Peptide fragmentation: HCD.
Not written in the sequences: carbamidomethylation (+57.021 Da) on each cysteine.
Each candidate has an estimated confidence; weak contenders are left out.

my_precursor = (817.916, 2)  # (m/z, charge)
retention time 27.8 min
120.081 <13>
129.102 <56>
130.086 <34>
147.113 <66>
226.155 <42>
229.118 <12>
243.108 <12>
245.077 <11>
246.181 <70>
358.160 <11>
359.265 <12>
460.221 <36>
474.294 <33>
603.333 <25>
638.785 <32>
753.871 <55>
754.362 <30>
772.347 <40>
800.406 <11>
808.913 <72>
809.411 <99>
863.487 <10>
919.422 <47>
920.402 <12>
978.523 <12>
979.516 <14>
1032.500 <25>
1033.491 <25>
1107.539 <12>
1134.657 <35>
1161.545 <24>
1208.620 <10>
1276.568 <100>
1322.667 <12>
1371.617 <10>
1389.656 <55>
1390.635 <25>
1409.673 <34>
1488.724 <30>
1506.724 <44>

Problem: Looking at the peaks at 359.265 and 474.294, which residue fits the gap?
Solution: A gap of 115.029 fits aspartate (D), residue mass 115.027.

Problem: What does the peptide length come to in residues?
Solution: The peptide has 14 residues.

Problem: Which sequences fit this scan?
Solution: KPSNTEDFIEDIVK (very high)

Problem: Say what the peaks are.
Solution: 120.081 is immonium F, 129.102 is y1-H2O, 130.086 is y1-NH3, 147.113 is y1, 226.155 is b2, 229.118 is int. DI, 245.077 is int. ED, 246.181 is y2, 358.160 is int. IED, 359.265 is y3, 474.294 is y4, 603.333 is y5, 638.785 is b11^2+, 753.871 is y13^2+, 772.347 is b7, 808.913 is precursor-H2O^2+, 809.411 is precursor-NH3^2+, 863.487 is y7, 919.422 is b8, 978.523 is y8, 1032.500 is b9, 1161.545 is b10, 1208.620 is y10, 1276.568 is b11, 1322.667 is y11, 1389.656 is b12, 1409.673 is y12, 1488.724 is b13, 1506.724 is y13

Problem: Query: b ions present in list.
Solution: b2, b7, b8, b9, b10, b11, b12 and b13.

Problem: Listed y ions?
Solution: y1, y2, y3, y4, y5, y7, y8, y10, y11, y12 and y13.